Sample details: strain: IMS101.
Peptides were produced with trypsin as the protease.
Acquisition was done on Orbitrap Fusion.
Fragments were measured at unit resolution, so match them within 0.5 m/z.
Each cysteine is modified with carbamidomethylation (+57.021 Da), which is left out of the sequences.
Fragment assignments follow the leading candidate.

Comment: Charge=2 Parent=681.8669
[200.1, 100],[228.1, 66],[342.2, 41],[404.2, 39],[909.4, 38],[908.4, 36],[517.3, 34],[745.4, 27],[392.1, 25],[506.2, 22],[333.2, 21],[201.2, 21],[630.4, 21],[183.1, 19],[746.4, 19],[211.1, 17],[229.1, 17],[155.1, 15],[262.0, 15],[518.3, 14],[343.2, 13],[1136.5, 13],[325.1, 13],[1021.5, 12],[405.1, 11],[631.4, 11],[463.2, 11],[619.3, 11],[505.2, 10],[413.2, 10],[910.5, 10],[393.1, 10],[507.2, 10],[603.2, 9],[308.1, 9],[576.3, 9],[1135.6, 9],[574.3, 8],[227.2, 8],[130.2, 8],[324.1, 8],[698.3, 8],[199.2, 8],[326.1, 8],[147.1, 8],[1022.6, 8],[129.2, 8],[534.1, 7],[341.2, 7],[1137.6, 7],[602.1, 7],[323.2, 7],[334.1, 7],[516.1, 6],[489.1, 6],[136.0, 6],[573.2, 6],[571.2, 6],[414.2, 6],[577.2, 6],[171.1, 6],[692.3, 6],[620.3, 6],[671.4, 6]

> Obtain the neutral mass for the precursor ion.
A neutral mass of 1361.719 Da follows from (m/z − 1.00728) × 2.

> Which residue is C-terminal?
Lysine [K].

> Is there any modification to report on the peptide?
Nope.

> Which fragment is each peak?
- 147.1: y1 +K
- 262.0: y2 +D
- 333.2: y3 +A
- 404.2: y4 +A
- 517.3: y5 +L
- 630.4: y6 +I
- 745.4: y7 +D
- 908.4: y8 +Y
- 1021.5: y9 +I
- 1135.6: y10 +N
- 228.1: b2 +NL
- 342.2: b3 +N
- 129.2: y1-H2O
- 211.1: b2-NH3
- 324.1: b3-H2O
- 325.1: b3-NH3
- 200.1: a2
- 136.0: Imm-Y
- 405.1: y4 M+1
- 518.3: y5 M+1
- 631.4: y6 M+1
- 1022.6: y9 M+1

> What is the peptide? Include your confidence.
NLNIYDILAADK, almost certain

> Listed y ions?
y1, y2, y3, y4, y5, y6, y7, y8, y9 and y10.